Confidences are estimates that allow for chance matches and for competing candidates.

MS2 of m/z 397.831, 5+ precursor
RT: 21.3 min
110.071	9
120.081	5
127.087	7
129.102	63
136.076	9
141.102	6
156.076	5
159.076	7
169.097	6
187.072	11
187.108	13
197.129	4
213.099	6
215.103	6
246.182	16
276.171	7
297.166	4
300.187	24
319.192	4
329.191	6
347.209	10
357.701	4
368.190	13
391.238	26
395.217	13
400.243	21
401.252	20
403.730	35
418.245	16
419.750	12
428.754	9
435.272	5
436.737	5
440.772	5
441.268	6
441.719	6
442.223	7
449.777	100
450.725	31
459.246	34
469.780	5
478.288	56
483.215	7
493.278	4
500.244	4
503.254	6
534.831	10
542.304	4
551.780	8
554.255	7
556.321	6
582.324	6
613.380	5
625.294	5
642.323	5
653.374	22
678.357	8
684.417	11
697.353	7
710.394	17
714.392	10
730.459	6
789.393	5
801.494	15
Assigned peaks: 120.081: F immonium, 141.102: internal-PA-CO, 159.076: internal-GE-CO, 169.097: internal-PA, 187.072: internal-GE, 246.182: y2, 276.171: b2, 300.187: y8 3+, 319.192: y9 3+, 347.209: b3, 357.701: b7-H2O 2+, 395.217: b8 2+, 401.252: y7 2+, 418.245: b4, 440.772: y8-H2O 2+, 441.268: y8-NH3 2+, 449.777: y8 2+, 459.246: b9 2+, 469.780: y9-NH3 2+, 478.288: y9 2+, 534.831: y10 2+, 653.374: internal-PAERAK, 714.392: b7-H2O, 730.459: y6, 801.494: y7
Leading candidate: KFAAKGEGQLGPAERAKKV
Estimated probability: 99%
PTMs: none; Chemical formula: C88H149N27O25; Calculated mass: 1984.1218 Da; Matched intensity: 50%; Bond coverage: 10 of 18; Protein's organism: Homo sapiens; Neutral mass: 1984.119 Da; Order not fixed by the main ion series: K1-F2, K5-G8, E14-K17, K18-V19

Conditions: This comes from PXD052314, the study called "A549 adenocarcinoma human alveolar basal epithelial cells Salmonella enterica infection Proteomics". Species in the dataset: Escherichia coli and Homo sapiens. Sample details: strain: A549; material: cells. No protease digestion was performed before the peptides were measured. Which instrument and fragmentation? Orbitrap Exploris 480 and HCD.